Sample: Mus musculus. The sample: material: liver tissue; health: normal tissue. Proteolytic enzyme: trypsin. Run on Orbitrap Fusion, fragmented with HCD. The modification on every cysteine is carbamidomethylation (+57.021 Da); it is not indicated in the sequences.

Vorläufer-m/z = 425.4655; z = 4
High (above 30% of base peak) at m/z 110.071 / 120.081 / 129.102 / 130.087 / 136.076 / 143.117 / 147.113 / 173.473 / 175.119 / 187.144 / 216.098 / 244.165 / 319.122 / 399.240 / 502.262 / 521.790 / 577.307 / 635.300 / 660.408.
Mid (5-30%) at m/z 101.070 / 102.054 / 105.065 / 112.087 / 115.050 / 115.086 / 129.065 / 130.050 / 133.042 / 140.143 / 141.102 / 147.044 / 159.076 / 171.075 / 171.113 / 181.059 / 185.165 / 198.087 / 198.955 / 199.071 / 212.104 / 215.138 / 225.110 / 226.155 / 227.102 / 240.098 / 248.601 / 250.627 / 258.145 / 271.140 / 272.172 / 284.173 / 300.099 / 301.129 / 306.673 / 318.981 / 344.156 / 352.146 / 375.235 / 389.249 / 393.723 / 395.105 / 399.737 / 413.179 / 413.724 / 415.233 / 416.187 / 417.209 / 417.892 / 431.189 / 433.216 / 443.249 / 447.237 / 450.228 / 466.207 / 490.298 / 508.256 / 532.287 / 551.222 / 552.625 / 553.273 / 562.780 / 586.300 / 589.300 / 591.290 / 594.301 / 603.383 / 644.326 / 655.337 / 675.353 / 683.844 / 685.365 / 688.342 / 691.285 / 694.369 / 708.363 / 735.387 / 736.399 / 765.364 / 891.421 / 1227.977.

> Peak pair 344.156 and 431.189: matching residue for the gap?
A difference of 87.033 is observed; it matches serine (S), residue mass 87.032.

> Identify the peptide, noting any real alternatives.
- SQQSPEGTSHGLTK[GG]K, probability 0.99

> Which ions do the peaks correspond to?
101.07 = imm Q | 102.05 = imm E | 110.07 = imm H | 129.10 = y1-H2O | 130.09 = y1-NH3 | 147.11 = y1 | 198.09 = b2-H2O | 199.07 = b2-NH3 | 216.10 = b2 | 344.16 = b3 | 389.25 = y2 | 413.18 = b4-H2O | 431.19 = b4 | 490.30 = y3 | 521.79 = y9++ | 577.31 = y10-H2O++ | 603.38 = y4 | 660.41 = y5

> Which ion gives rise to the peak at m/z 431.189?
What appears at m/z 431.189 is b4, namely the first 4 residues (SQQS), charge 1+.

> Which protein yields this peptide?
ATP-binding cassette sub-family C member 2 (Abcc2, Q8VI47), residues 263 to 277.

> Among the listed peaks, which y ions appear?
y1, y2, y3, y4, y5 and y9.

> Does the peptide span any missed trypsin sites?
No missed sites.